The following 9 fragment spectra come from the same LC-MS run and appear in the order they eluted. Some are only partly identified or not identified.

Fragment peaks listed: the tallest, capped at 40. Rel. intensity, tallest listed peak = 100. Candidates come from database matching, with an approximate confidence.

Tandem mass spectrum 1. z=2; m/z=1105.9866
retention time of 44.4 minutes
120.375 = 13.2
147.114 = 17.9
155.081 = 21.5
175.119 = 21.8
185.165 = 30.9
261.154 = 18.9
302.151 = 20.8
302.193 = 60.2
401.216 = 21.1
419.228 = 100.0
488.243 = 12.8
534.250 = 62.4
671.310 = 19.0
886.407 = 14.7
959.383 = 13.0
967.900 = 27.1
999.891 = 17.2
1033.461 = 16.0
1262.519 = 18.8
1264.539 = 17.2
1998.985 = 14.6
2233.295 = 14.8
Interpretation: VIPGFM[Oxidation]C[Carbamidomethyl]QGGDFTNHN[Deamidated]GTGGK
Estimated probability: 0.90
Peak annotations: 147.114 = y1+, 155.081 = int(PG), 185.165 = a2+, 261.154 = y3+, 302.151 = int(PGF), 401.216 = y5-H2O+, 419.228 = y5+, 534.250 = y6+, 671.310 = y7+, 886.407 = y9+, 967.900 = y19-CH4SO++, 999.891 = y19++, 1033.461 = y10+, 1262.519 = y13+

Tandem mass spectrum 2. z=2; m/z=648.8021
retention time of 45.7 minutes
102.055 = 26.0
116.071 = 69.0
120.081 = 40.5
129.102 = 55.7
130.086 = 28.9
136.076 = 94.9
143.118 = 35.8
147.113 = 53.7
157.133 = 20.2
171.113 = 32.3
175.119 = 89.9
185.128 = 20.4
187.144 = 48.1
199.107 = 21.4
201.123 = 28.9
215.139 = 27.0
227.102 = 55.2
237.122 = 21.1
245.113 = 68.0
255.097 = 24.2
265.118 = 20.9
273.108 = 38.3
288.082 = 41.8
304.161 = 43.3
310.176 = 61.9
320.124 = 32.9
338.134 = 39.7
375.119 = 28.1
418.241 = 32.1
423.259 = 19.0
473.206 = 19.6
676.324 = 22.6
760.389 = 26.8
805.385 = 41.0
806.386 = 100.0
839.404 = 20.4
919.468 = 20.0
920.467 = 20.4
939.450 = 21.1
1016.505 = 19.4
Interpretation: [Acetyl]-TETYSSYIYK
Estimated probability: 0.85
Not ruled out: something else (confidence 0.15)
Peak annotations: 102.055 = E immonium, 116.071 = a1+, 129.102 = y1-H2O+, 130.086 = y1-NH3+, 136.076 = Y immonium, 147.113 = y1+, 245.113 = a2+, 255.097 = b2-H2O+, 273.108 = b2+, 310.176 = y2+, 320.124 = int(YSS-H2O), 338.134 = int(YSS), 423.259 = y3+, 760.389 = y6+

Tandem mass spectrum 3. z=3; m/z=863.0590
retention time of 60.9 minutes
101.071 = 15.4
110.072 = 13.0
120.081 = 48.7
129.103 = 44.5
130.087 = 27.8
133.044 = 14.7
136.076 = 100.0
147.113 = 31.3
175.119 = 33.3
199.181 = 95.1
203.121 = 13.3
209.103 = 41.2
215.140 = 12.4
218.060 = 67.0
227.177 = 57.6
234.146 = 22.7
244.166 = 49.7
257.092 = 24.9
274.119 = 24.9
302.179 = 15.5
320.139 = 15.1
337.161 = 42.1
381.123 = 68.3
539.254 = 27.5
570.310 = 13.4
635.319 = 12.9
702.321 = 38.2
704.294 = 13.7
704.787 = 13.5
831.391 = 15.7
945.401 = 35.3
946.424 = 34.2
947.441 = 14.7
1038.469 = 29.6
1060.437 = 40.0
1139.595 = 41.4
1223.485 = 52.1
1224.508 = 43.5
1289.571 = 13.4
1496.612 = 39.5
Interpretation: C[Carbamidomethyl]GYTGEDGFEIAM[Oxidation]PTEHAVSIASK selected as M+1
Estimated probability: 0.60
Not ruled out: something else (confidence 0.40)
Peak annotations: 110.072 = H immonium, 120.081 = F immonium, 129.103 = y1-H2O+, 130.087 = y1-NH3+, 133.044 = a1+, 136.076 = Y immonium, 147.113 = y1+, 218.060 = b2+, 234.146 = y2+, 381.123 = b3+, 570.310 = y11++, 635.319 = y12-NH3++, 1139.595 = y11+

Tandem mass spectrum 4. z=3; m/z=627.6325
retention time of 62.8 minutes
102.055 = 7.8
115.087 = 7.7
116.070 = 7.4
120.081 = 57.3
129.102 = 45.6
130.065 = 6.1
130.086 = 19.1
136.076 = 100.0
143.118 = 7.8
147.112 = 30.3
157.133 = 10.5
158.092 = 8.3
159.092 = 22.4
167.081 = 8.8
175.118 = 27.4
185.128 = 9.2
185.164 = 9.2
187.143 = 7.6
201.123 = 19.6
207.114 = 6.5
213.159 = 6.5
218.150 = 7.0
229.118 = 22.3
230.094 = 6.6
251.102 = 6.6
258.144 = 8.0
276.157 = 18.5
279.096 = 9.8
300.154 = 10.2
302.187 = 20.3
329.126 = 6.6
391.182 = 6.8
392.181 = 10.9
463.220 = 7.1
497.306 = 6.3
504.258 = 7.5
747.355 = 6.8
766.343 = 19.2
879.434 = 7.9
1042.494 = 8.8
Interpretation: YDLALPC[Carbamidomethyl]ATQNEIDEK selected as M+1
Estimated probability: 0.99
Peak annotations: 102.055 = E immonium, 129.102 = y1-H2O+, 130.086 = y1-NH3+, 136.076 = Y immonium, 147.112 = y1+, 251.102 = a2+, 258.144 = y2-H2O+, 276.157 = y2+, 279.096 = b2+, 300.154 = int(DLA), 329.126 = int(PC[Carbamidomethyl]A), 391.182 = y3+, 392.181 = b3+, 463.220 = b4+, 504.258 = y4+, 747.355 = y6+

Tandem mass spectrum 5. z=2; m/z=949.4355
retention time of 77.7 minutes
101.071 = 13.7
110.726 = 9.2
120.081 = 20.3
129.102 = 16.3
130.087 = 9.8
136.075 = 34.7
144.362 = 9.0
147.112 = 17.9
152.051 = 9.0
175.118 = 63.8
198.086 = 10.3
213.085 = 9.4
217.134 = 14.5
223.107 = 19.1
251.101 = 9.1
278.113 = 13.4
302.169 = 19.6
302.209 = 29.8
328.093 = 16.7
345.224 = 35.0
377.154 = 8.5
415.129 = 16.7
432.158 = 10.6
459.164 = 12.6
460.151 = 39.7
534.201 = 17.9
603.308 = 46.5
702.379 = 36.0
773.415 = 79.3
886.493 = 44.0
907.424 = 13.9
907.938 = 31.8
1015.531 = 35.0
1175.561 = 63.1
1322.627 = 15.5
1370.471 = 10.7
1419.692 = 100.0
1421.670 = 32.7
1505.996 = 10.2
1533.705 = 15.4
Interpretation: QSM[Oxidation]NPFC[Carbamidomethyl]EIAVEEAVR selected as M+2
Estimated probability: 0.99
Peak annotations: 101.071 = a1+, 120.081 = F immonium, 175.118 = y1+, 198.086 = b2-H2O+, 345.224 = y3+, 459.164 = b4-H2O+, 460.151 = b4-NH3+, 534.201 = int(PFC[Carbamidomethyl]E), 603.308 = y5+, 702.379 = y6+, 773.415 = y7+, 886.493 = y8+, 1015.531 = y9+, 1175.561 = y10+, 1322.627 = y11+, 1419.692 = y12+

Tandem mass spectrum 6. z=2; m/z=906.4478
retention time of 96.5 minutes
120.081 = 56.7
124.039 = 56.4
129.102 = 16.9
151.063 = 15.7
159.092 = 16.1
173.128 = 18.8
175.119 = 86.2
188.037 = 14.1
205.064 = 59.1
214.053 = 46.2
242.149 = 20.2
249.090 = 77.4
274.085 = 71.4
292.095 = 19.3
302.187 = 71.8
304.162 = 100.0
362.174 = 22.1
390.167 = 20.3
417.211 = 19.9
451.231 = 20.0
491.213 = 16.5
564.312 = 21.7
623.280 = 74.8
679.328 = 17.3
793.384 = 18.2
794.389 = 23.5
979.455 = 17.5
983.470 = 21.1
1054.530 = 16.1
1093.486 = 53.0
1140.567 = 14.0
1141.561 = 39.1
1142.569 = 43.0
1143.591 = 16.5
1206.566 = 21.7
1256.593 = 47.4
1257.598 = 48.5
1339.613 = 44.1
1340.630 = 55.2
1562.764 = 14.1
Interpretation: TM[Oxidation]LELLNQLDGFDER selected as M+2
Estimated probability: 0.90
Peak annotations: 120.081 = F immonium, 175.119 = y1+, 249.090 = b2+, 304.162 = y2+, 362.174 = b3+, 390.167 = int(M[Oxidation]LE), 491.213 = b4+, 623.280 = y5+, 979.455 = y8+, 1093.486 = y9+, 1206.566 = y10+

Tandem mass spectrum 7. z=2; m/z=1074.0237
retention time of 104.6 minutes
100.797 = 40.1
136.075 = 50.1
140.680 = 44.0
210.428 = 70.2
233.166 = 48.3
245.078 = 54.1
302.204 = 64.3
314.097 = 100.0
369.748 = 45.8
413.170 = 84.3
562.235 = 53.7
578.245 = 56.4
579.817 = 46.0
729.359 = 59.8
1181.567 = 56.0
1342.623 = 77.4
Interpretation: DESVFIIGEEVAQYQGAYK selected as M+1
Estimated probability: 0.60
Not ruled out: something else (confidence 0.40)
Peak annotations: 136.075 = Y immonium, 245.078 = b2+, 314.097 = b3-H2O+, 413.170 = b4-H2O+, 578.245 = b5+, 729.359 = y6+, 1342.623 = y12+

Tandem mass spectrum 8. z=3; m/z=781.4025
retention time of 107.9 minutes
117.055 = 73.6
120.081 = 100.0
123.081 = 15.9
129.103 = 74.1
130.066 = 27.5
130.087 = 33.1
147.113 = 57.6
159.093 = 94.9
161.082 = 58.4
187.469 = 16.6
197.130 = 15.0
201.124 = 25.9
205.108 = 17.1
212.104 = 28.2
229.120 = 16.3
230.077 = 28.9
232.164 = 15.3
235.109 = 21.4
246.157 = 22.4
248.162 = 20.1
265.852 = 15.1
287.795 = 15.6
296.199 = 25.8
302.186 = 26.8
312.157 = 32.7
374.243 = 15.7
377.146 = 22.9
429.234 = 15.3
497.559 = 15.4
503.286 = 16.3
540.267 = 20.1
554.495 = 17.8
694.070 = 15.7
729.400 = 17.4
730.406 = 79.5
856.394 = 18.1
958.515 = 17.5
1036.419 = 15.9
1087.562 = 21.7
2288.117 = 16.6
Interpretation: ETVVEVPNISWEDIGGLEQVK selected as M+1
Estimated probability: 0.85
Not ruled out: something else (confidence 0.15)
Peak annotations: 129.103 = y1-H2O+, 130.087 = y1-NH3+, 147.113 = y1+, 159.093 = W immonium, 312.157 = b3-H2O+, 374.243 = y3+, 429.234 = b4+, 503.286 = y4+, 540.267 = b5-H2O+, 730.406 = y7+, 958.515 = y9+, 1087.562 = y10+

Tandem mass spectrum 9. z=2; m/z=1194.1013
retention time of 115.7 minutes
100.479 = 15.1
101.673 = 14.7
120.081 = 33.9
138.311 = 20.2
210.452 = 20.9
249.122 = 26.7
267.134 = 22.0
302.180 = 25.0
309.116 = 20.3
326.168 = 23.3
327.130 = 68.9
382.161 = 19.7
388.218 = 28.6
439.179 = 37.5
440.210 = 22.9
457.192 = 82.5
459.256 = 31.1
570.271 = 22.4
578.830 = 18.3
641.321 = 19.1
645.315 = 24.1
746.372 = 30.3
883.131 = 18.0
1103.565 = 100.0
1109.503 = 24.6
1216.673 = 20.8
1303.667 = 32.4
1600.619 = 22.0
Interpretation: [Acetyl]-ELDGLAQTDVSLPFITADASGPK
Estimated probability: 0.35
Not ruled out: something else (confidence 0.65)
Peak annotations: 120.081 = F immonium, 267.134 = b2-H2O+, 382.161 = b3-H2O+, 388.218 = y4+, 439.179 = b4-H2O+, 457.192 = b4+, 459.256 = y5+, 570.271 = b5+, 641.321 = b6+, 645.315 = y7+, 746.372 = y8+, 1103.565 = y11+, 1216.673 = y12+, 1303.667 = y13+

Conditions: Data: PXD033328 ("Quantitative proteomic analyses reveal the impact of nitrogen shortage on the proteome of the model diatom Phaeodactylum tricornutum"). The sample analysed here came from Phaeodactylum tricornutum. Peptides were generated by digestion with trypsin. Instrument: Q Exactive HF, HCD.